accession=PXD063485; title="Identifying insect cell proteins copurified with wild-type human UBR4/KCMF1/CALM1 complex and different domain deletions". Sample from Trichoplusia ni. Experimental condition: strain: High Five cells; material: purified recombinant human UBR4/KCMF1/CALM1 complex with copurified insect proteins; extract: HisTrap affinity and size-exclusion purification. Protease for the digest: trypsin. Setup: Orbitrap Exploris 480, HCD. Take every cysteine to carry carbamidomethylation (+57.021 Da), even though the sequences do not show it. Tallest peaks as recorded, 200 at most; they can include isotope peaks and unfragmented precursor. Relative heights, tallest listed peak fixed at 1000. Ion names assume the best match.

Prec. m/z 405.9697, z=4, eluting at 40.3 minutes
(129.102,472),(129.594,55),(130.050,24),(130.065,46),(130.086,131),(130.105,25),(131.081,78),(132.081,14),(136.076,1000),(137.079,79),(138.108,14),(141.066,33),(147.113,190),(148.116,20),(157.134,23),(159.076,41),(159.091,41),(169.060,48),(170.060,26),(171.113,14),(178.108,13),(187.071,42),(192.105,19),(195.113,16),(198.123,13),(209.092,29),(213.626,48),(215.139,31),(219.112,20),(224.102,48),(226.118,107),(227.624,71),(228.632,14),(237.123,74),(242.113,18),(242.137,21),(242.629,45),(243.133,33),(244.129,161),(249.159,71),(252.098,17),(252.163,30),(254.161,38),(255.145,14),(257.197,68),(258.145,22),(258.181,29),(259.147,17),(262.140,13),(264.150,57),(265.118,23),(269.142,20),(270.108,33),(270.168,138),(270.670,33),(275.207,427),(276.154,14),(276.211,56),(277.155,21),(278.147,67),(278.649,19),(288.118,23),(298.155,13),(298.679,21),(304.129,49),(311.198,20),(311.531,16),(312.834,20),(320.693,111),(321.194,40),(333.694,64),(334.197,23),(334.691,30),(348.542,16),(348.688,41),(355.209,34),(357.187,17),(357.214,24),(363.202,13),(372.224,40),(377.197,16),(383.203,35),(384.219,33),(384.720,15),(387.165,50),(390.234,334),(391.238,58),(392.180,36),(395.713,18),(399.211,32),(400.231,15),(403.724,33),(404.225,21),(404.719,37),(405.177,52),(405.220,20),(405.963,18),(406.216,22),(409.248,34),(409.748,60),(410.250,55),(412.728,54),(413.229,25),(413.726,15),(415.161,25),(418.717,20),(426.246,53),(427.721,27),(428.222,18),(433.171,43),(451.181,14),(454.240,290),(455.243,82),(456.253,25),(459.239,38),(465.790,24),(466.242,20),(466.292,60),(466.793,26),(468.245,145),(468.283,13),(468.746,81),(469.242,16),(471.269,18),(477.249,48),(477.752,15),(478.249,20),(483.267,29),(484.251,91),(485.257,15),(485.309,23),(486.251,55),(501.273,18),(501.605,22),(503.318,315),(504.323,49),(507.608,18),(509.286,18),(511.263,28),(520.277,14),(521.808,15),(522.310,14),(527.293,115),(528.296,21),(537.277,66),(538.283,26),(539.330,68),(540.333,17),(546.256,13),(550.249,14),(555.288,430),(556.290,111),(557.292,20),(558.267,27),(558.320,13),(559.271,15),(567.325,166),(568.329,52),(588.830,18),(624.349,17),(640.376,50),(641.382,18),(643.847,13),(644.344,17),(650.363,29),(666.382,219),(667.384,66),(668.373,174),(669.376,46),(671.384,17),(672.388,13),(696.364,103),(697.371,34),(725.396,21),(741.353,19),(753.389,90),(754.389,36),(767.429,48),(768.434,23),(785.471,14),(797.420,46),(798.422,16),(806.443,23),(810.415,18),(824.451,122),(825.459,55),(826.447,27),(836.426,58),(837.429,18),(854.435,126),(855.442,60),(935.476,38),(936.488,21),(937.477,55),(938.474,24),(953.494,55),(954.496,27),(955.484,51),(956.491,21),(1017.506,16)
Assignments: y1 at 147.113, y2 at 275.207, y2^2 at 138.108, y3 at 390.234, y4 at 503.318, y4^2 at 252.163, y5 at 666.382, y5^2 at 333.694, y6 at 767.429, y6^2 at 384.219, y7 at 824.451, y7^2 at 412.728, y8 at 953.494, y8^2 at 477.249, b3 at 355.209, b3^2 at 178.108, b4 at 484.251, b4^2 at 242.629, b5 at 555.288, b5^2 at 278.147, b6 at 668.373, b6^2 at 334.691, b7 at 797.420, b7^2 at 399.211, b8 at 854.435, b8^2 at 427.721, b9 at 955.484, y1-H2O at 129.102, y1-NH3 at 130.086, y2-H2O at 257.197, y2-NH3 at 258.181, y2-NH3^2 at 129.594, y3-H2O at 372.224, y4-H2O at 485.309, y7-H2O at 806.443, y7-H2O^2 at 403.724, y8-H2O at 935.476, y8-H2O^2 at 468.245, b4-H2O at 466.242, b5-H2O at 537.277, b5-H2O^2 at 269.142, b6-H2O at 650.363, b8-H2O at 836.426, b8-H2O^2 at 418.717, b9-H2O at 937.477, b9-H2O^2 at 469.242, a2 at 171.113, a4 at 456.253, a5 at 527.293, a6 at 640.376, int. GT-CO at 131.081, int. GT-H2O at 141.066, int. GT at 159.076, int. EG-H2O at 169.060, int. EG at 187.071, int. IE-CO at 215.139, int. TY-CO at 237.123, int. IE at 243.133, int. DK at 244.129, int. YI-CO at 249.159, int. PR at 254.161, int. TY at 265.118, int. EGT-H2O at 270.108, int. YI at 277.155, int. EGT at 288.118, int. REA at 357.187, int. IDK at 357.214, int. PRE at 383.203, int. YID at 392.180, int. EGTY at 451.181, int. PREA at 454.240, int. YIDK at 520.277, int. PREAI at 567.325, int. PREAIE at 696.364, Imm-Y at 136.076, Imm-Y isotope at 137.079, y1 isotope at 148.116, y2 isotope at 276.211, b5^2 isotope at 278.649, y5^2 isotope at 334.197, y6^2 isotope at 384.720, y3 isotope at 391.238, y7-H2O^2 isotope at 404.225, y7^2 isotope at 413.229, b8^2 isotope at 428.222, int. PREA isotope at 455.243, y8-H2O^2 isotope at 468.746, y8^2 isotope at 477.752, b4 isotope at 485.257, y4 isotope at 504.323, a5 isotope at 528.296, b5-H2O isotope at 538.283, b5 isotope at 556.290, b5 2nd isotope at 557.292, int. PREAI isotope at 568.329, a6 isotope at 641.382, y5 isotope at 667.384, b6 isotope at 669.376, int. PREAIE isotope at 697.371, y6 isotope at 768.434, b7 isotope at 798.422, y7 isotope at 825.459, b8-H2O isotope at 837.429, b8 isotope at 855.442, y8-H2O isotope at 936.488, b9-H2O isotope at 938.474, y8 isotope at 954.496, b9 isotope at 956.491
Putative peptide: TPREAIEGTYIDKK, 99%
Modified residues: none | Elemental formula: C71H117N19O24 | Theoretical neutral mass: 1619.8519 Da | Backbone bonds with an ion: 11 of 13 | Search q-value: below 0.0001 | From protein: Small ribosomal subunit protein uS17 (LOC113499276, A0A7E5W4F0) | Residues: 44-57 | Species: Trichoplusia ni | Order not shown by the fragments: T1-R3